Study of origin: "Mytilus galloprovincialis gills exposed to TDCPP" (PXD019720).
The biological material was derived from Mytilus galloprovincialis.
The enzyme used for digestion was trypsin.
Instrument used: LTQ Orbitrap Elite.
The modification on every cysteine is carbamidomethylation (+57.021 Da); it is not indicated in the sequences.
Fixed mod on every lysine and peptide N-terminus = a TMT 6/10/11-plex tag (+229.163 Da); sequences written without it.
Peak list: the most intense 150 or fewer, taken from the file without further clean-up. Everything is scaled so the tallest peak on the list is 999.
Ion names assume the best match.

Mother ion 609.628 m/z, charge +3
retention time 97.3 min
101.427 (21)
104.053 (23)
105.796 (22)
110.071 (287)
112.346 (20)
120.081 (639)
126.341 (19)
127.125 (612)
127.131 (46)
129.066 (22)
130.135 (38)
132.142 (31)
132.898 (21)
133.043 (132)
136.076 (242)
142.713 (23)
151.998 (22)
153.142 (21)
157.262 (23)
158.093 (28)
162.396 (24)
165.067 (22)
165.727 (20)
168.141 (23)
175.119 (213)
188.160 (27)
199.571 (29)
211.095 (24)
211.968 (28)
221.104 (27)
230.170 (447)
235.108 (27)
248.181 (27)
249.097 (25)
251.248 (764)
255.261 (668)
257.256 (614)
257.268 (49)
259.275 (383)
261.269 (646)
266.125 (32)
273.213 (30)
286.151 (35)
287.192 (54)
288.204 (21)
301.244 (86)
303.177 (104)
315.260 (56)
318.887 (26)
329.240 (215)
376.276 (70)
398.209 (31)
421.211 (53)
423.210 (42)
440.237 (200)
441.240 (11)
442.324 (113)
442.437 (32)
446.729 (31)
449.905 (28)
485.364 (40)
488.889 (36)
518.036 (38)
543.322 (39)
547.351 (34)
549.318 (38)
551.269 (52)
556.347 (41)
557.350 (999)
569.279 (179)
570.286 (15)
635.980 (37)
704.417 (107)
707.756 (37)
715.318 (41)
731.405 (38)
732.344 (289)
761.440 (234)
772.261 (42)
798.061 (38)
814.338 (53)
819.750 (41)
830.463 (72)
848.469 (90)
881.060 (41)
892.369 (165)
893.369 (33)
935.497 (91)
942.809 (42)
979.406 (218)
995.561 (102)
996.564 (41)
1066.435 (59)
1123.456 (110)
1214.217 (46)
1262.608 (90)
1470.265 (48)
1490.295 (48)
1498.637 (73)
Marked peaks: 110.071 imm(H) | 120.081 imm(F) | 127.125 reporter ion | 127.131 reporter ion | 130.135 reporter ion | 133.043 imm(C(cam)) | 136.076 imm(Y) | 158.093 y1-NH3 | 175.119 y1 | 230.170 cleaved tag | 266.125 HQ internal | 286.151 y2-NH3 | 301.244 a1 | 303.177 y2 | 329.240 b1 | 423.210 y3-NH3 | 440.237 y3 | 441.240 y3 M+1 | 442.324 b2 | 551.269 y4-H2O | 557.350 b3 | 569.279 y4 | 570.286 y4 M+1 | 704.417 b4 | 715.318 y5-NH3 | 732.344 y5 | 761.440 b5 | 830.463 b6-H2O | 848.469 b6 | 892.369 y6 | 893.369 y6 M+1 | 935.497 b7 | 979.406 y7 | 1066.435 y8 | 1123.456 y9 | 1498.637 y12
Rank 1: VIDFGSSCYEHQR (confidence 0.99)
PTMs: only the fixed ones; Molecular formula: C76[13C]4H120N21[15N]O25S; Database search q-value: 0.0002; Observed mass: 1825.862 Da; Residues whose order the peaks leave open: none